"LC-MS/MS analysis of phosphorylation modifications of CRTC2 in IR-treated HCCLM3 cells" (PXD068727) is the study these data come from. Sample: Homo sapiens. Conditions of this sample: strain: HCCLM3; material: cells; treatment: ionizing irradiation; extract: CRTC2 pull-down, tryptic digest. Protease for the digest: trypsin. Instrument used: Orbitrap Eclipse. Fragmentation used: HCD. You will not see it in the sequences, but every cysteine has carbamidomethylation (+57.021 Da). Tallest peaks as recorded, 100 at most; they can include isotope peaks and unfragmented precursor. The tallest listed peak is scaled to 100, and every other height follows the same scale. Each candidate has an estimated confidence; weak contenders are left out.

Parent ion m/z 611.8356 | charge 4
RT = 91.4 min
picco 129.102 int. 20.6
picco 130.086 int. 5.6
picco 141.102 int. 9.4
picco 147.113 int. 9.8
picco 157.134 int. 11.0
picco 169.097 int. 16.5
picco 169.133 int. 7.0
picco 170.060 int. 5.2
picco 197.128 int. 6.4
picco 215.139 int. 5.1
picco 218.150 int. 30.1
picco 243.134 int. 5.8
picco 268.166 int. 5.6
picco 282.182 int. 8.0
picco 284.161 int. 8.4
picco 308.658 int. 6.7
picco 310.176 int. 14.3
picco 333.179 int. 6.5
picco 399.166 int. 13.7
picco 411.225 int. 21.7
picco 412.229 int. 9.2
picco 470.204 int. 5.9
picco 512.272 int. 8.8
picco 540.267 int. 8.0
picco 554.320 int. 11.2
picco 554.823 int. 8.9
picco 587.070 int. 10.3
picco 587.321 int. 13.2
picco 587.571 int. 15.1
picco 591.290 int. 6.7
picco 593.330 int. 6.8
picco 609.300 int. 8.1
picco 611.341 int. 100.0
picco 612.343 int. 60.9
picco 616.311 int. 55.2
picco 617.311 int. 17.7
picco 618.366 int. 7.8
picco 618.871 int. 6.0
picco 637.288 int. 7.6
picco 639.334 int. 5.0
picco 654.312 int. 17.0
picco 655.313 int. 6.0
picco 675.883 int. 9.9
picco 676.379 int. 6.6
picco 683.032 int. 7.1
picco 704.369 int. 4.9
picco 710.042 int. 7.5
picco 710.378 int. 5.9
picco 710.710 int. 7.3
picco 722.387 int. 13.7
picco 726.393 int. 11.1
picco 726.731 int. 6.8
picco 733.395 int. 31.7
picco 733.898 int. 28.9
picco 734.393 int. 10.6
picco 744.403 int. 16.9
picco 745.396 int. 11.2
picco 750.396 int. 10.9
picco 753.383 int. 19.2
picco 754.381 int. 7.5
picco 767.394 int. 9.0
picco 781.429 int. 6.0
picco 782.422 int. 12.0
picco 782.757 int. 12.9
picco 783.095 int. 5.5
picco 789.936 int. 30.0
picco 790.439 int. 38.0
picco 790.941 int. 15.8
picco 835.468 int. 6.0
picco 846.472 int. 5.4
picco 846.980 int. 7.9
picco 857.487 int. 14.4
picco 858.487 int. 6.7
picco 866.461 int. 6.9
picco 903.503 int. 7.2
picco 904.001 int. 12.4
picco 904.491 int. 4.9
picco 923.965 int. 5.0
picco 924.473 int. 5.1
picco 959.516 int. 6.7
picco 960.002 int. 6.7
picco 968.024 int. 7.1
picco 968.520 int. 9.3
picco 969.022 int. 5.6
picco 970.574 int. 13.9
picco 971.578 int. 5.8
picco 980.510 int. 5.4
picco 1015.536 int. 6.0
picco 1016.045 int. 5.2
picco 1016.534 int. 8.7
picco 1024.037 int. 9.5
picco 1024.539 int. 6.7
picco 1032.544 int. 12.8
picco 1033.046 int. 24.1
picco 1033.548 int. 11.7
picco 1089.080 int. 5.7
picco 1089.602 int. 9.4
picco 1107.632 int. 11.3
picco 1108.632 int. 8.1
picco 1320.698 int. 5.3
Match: VPAIEENLLDDKHLLKPWDAK - very high
Mods: none
Calculated mass: 2443.3111 Da
Explained intensity: 82%
Source protein: CREB-regulated transcription coactivator 2 (CRTC2, Q53ET0)
Location: 213-233
Taxon: Homo sapiens
Observed mass: 2443.313 Da
Residues whose order the peaks leave open: P17-W18
Fragment matches: 129.102 (y1-H2O), 130.086 (y1-NH3), 141.102 (int(PA-CO)), 147.113 (y1), 169.097 (int(PA)), 169.133 (a2), 197.128 (b2), 215.139 (int(IE-CO)), 218.150 (y2), 243.134 (int(IE)), 268.166 (b3), 282.182 (int(PAI)), 308.658 (y5²⁺), 333.179 (y3), 399.166 (int(PWD)), 411.225 (int(PAIE)), 412.229 (int(PAIE) M+1), 470.204 (int(PWDA)), 540.267 (int(PAIEE)), 554.320 (y9²⁺), 554.823 (y9²⁺ M+1), 587.070 (y20⁴⁺), 587.321 (y20⁴⁺ M+1), 587.571 (y20⁴⁺ M+2), 611.341 (a6), 612.343 (a6 M+1), 616.311 (y5), 617.311 (y5 M+1), 618.366 (y10²⁺), 618.871 (y10²⁺ M+1), 639.334 (b6), 654.312 (int(PAIEEN)), 655.313 (int(PAIEEN) M+1), 675.883 (y11²⁺), 676.379 (y11²⁺ M+1), 726.393 (y18³⁺), 726.731 (y18³⁺ M+1), 733.395 (y12²⁺), 733.898 (y12²⁺ M+1), 734.393 (y12²⁺ M+2), 744.403 (y6), 753.383 (b7), 754.381 (b7 M+1), 781.429 (y13-NH3²⁺), 782.422 (y20³⁺), 782.757 (y20³⁺ M+1), 783.095 (y20³⁺ M+2), 789.936 (y13²⁺), 790.439 (y13²⁺ M+1), 790.941 (y13²⁺ M+2), 846.472 (y14²⁺), 846.980 (y14²⁺ M+1), 857.487 (y7), 858.487 (y7 M+1), 866.461 (b8), 903.503 (y15²⁺), 904.001 (y15²⁺ M+1), 959.516 (y16-NH3²⁺), 968.024 (y16²⁺), 968.520 (y16²⁺ M+1), 969.022 (y16²⁺ M+2), 970.574 (y8), 971.578 (y8 M+1), 1024.037 (y17-NH3²⁺), 1024.539 (y17-NH3²⁺ M+1), 1032.544 (y17²⁺), 1033.046 (y17²⁺ M+1), 1033.548 (y17²⁺ M+2), 1089.080 (y18²⁺), 1107.632 (y9), 1108.632 (y9 M+1)